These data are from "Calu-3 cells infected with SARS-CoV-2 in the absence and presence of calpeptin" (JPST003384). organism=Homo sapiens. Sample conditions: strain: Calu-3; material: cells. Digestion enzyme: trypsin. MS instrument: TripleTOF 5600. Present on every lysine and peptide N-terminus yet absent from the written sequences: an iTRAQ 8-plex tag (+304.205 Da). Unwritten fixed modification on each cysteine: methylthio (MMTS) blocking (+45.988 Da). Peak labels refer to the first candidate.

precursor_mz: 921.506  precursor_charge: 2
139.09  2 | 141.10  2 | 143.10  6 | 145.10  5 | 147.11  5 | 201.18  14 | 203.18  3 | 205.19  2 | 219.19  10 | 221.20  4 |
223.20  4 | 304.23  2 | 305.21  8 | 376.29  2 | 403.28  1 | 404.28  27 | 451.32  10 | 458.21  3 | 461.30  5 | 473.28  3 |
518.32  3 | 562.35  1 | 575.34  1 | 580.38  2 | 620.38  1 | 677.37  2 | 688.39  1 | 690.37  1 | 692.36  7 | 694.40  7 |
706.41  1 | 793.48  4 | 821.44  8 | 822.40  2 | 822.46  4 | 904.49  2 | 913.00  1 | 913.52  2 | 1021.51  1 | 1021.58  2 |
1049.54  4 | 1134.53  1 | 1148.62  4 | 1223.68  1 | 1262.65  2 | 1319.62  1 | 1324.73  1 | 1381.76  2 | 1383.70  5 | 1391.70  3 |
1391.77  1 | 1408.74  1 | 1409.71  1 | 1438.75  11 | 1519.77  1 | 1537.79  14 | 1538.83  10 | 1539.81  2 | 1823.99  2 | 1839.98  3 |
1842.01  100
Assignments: [(451.32, "y1 +K"), (694.40, "y3 +NE"), (793.48, "y4 +V"), (1021.58, "y6 +VE"), (1438.75, "y11"), (404.28, "b1 +V"), (461.30, "b2 +G"), (518.32, "b3 +G"), (706.41, "b5 +TS"), (821.44, "b6 +D"), (1049.54, "b8 +VE"), (1148.62, "b9 +V"), (1262.65, "b10 +N"), (1391.70, "b11 +E"), (562.35, "y2-H2O"), (677.37, "y3-NH3"), (904.49, "y5-H2O"), (688.39, "b5-H2O"), (376.29, "a1"), (913.00, "precursor-NH3^2"), (1842.01, "precursor")]
Peptide: VGGTSDVEVNEK (prob. 0.99)
Chemical formula: C64[13C]14H132N20[15N]2O28 | Calculated mass: 1840.9992 Da | Bond coverage: 9 of 11 | From protein: 60 kDa heat shock protein, mitochondrial (HSPD1, P10809) | Location: 406-417 | Residues whose order the peaks leave open: T4-S5, V7-E8